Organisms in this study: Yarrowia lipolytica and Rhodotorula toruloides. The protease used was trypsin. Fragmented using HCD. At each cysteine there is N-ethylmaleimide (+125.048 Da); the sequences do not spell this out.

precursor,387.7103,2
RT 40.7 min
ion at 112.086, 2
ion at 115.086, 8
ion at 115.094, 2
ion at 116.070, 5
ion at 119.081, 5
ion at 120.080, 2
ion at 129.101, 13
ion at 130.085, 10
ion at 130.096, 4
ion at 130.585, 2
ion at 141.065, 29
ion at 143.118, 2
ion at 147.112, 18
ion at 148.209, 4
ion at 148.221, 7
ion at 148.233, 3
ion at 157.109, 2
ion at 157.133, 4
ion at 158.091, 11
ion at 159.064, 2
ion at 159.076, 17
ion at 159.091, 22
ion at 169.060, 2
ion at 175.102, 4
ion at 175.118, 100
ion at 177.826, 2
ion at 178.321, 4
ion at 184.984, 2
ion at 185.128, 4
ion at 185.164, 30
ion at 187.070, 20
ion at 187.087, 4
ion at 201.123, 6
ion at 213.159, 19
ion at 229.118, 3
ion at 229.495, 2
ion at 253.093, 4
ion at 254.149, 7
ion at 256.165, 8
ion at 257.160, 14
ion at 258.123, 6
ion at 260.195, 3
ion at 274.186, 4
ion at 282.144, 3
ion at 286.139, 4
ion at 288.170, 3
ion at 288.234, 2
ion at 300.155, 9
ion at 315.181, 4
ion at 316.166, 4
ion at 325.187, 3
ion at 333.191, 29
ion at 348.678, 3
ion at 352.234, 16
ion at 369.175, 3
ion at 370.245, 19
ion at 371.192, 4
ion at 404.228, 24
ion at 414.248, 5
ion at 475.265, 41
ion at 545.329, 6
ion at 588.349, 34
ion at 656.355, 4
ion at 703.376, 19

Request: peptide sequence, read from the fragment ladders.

With m/z 387.7103 and charge 2+, the precursor has a neutral mass of 773.406 Da.

Series: y; read from: C-terminus; start: water plus a proton (19.018):
y1 147.112: +128.094 = K
y2 333.191: +186.079 = W
y3 404.228: +71.037 = A
y4 475.265: +71.037 = A
y5 588.349: +113.084 = L/I
y6 703.376: +115.027 = D
How far from the last y ion to MH+? 71.04 = A

b series | from N-terminus | start H+ (1.007):
b? 187.070: +186.063 = a gap that fits W, or A + D, or E + G (order open)
b? 300.155: +113.085 = L/I
b? 371.192: +71.037 = A
Whole peptide (MH+, less water) minus the last b ion: 385.21 = a gap that this step does not resolve

Result: ADLAAWK, 773.407 Da (calculated). Note that the steps do not separate L from I.

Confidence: 99%
Explained peaks:
- 129.101: y1-H2O
- 130.085: y1-NH3
- 147.112: y1
- 159.076: a2
- 159.091: immonium W
- 169.060: b2-H2O
- 187.070: b2
- 256.165: internal LAA
- 282.144: b3-H2O
- 300.155: b3
- 315.181: y2-H2O
- 316.166: y2-NH3
- 333.191: y2
- 371.192: b4
- 404.228: y3
- 475.265: y4
- 588.349: y5
- 703.376: y6